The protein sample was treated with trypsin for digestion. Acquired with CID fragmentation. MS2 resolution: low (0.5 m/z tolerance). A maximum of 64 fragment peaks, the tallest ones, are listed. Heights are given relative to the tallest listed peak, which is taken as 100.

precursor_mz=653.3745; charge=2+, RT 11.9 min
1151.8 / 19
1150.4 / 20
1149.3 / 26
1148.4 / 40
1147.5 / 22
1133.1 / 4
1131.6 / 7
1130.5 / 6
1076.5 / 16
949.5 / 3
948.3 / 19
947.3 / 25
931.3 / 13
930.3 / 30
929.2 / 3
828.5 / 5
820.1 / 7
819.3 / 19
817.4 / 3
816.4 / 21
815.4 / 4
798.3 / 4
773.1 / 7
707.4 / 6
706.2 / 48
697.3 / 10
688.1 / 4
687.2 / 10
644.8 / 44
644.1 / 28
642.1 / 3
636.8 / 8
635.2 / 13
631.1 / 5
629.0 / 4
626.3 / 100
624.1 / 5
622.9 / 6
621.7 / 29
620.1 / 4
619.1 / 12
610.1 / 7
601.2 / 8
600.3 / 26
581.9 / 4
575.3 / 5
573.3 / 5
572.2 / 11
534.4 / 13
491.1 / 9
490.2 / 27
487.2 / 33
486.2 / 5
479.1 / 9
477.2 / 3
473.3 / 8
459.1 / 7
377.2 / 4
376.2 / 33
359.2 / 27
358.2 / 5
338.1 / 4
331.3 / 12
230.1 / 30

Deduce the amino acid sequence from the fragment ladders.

Neutral mass 1304.734 Da (precursor m/z 653.3745, 2+).

From the C-terminus, the y series, with water plus one proton (19.018) as its origin:
y1 376.2: +357.2 = K(+229.16)
y2 490.2: +114.0 = N
y3 619.1: +128.9 = E
y4 706.2: +87.1 = S
y5 819.3: +113.1 = L/I
y6 947.3: +128.0 = Q
What is left from the last y ion to MH+: 358.4 = E with the terminal +229.16

b series, N-terminal end first, starting from the mass of a proton (1.007):
b1 359.2: +358.2 = E with the terminal +229.16
b2 487.2: +128.0 = Q
b3 600.3: +113.1 = L/I
b4 687.2: +86.9 = S
b5 816.4: +129.2 = E
b6 930.3: +113.9 = N
Between the last b ion and the whole peptide (MH+ - H2O): 357.4 = K(+229.16)

Answer: the peptide is (+229.16)-EQISENK(+229.16), with calculated mass 1304.734 Da. The masses do not tell L from I, so that choice is not read from the ladders.

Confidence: 99%
Assignments:
ion	m/z
a1	331.3
y1-H2O	358.2
b1	359.2
y1	376.2
y1 M+1	377.2
a2	459.1
y2-NH3	473.3
b2	487.2
y2	490.2
y2 M+1	491.1
a3	572.2
b3	600.3
y3	619.1
y3 M+1	620.1
prec-H2O++	644.1
b4	687.2
b4 M+1	688.1
y4	706.2
y4 M+1	707.4
b5-H2O	798.3
b5	816.4
b5 M+1	817.4
y5	819.3
y5 M+1	820.1
b6	930.3
b6 M+1	931.3
y6	947.3
y6 M+1	948.3